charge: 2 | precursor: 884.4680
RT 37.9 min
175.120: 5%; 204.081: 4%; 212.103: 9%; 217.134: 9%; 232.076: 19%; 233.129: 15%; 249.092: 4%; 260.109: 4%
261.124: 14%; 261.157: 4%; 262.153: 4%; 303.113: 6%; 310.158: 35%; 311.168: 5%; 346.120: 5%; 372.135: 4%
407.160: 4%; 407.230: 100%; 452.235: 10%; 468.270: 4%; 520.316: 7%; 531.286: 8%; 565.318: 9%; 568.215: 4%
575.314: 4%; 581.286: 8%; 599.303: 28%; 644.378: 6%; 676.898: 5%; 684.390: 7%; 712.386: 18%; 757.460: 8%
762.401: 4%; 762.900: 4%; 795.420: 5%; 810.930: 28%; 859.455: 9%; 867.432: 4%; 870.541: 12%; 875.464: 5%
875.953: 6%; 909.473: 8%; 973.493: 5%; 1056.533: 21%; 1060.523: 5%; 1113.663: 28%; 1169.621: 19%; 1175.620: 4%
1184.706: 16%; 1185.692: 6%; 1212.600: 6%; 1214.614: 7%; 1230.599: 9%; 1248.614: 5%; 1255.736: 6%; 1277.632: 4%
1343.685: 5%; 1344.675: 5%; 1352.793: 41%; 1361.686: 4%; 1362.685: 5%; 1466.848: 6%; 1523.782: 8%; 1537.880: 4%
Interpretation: FPK[Biotin]LFNSSTLPYK [favoured]
Labelled peaks: y3 = 407.230, y4 = 520.316, y7 = 795.420, y8 = 909.473, y9 = 1056.533, y10 = 1169.621, y11 = 1523.782, y11²⁺ = 762.401, y12²⁺ = 810.930, b3 = 599.303, b4 = 712.386, b5 = 859.455, b6 = 973.493, b7 = 1060.523, b9 = 1248.614, b10 = 1361.686, b3-H2O = 581.286, b9-H2O = 1230.599, b10-H2O = 1343.685, b10-NH3 = 1344.675, a2 = 217.134, a4 = 684.390, parent-H2O²⁺ = 875.464, parent-NH3²⁺ = 875.953, int(PY-CO) = 233.129, int(PY) = 261.124, int(PK[Biotin]) = 452.235, int(PK[Biotin]L) = 565.318, y11²⁺+i = 762.900, b10+i = 1362.685

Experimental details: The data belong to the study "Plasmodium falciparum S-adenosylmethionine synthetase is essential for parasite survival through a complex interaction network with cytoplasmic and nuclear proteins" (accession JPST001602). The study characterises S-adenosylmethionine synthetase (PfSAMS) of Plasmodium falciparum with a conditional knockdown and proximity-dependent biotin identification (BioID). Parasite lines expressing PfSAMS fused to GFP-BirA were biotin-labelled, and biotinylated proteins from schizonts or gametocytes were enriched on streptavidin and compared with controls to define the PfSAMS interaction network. Recorded for this sample: organism: Plasmodium falciparum; strain: NF54; extract: streptavidin pull-down of biotinylated proteins; method: nanoLC-MS/MS Orbitrap Exploris 480 DDA positive mode. Digestion protease: trypsin. Peptides were fragmented with HCD.